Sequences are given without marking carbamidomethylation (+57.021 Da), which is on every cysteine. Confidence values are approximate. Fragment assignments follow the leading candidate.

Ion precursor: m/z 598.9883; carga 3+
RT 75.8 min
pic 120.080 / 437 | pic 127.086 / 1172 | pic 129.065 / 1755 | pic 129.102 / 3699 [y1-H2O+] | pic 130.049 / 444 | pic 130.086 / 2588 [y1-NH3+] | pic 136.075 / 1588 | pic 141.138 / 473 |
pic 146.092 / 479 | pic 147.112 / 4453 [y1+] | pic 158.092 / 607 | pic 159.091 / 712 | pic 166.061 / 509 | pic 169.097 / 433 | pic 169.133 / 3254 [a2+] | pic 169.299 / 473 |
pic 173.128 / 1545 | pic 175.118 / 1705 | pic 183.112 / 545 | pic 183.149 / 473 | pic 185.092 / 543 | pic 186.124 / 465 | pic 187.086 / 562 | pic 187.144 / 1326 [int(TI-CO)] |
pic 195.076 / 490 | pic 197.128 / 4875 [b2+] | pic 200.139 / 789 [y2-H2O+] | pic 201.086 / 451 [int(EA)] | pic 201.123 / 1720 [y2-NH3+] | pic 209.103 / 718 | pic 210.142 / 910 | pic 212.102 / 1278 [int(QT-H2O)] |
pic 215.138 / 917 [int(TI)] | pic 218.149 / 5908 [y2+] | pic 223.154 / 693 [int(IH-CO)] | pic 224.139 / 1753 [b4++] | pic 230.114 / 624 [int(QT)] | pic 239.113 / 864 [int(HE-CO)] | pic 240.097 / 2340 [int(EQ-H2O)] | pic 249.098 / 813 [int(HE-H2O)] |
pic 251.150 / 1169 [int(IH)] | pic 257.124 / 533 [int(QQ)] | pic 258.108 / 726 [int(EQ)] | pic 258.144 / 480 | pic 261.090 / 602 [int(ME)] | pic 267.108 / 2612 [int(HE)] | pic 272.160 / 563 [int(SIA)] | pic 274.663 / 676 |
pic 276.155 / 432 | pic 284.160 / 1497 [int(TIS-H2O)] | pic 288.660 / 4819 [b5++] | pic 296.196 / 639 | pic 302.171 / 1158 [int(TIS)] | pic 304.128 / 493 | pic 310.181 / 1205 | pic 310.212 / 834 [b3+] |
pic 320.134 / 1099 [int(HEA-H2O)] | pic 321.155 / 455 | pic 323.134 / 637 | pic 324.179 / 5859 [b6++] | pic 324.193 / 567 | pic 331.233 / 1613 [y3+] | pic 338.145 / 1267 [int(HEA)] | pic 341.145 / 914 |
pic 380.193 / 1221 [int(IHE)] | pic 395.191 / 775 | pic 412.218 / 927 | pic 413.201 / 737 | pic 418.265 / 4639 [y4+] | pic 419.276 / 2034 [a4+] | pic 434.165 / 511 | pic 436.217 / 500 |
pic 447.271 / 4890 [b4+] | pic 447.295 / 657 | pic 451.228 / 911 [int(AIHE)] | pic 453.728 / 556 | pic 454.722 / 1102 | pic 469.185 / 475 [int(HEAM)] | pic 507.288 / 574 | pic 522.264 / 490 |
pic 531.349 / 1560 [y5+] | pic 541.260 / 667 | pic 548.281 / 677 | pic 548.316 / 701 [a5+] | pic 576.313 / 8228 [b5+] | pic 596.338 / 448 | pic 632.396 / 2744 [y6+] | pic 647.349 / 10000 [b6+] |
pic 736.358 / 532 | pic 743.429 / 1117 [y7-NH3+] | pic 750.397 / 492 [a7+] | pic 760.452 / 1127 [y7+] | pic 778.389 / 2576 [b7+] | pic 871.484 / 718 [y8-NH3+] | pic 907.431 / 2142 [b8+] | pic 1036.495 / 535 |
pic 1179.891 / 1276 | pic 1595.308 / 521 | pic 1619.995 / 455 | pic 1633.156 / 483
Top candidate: [Delta:H(2)C(2)]-VAIHEAMEQQTISIAK (90%)
Calculated monoisotopic mass: 1793.9346 Da | Error: +4.7 ppm | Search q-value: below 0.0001 | Protein's organism: Homo sapiens

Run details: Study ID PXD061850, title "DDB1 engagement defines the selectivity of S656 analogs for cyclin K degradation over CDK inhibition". The material is from Homo sapiens. Conditions of this sample: strain: OCI-AML5; material: cells. Protease used: trypsin. Measured on Q Exactive HF (HCD).